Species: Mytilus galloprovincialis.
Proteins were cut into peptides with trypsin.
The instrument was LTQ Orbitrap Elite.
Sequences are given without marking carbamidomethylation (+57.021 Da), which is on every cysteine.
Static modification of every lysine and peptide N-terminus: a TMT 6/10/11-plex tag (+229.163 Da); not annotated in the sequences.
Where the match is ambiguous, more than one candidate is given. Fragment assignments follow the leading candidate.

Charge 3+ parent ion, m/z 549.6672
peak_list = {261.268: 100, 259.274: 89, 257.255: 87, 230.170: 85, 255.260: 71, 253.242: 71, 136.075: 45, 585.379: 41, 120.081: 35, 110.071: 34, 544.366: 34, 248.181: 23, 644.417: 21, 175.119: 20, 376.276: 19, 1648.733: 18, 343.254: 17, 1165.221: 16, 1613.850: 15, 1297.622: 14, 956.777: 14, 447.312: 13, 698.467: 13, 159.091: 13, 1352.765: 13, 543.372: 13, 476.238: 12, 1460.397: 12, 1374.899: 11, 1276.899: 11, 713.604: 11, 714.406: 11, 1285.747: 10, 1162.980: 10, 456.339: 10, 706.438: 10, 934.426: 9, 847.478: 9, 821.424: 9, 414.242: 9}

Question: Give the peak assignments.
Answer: 376.28: y1, 447.31: y2, 544.37: y3, 343.25: b1, 456.34: b2, 543.37: b3, 644.42: b4, 136.08: imm(Y), 230.17: cleaved tag

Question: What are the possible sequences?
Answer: LISTPYAGAPAK
Confidence: almost certain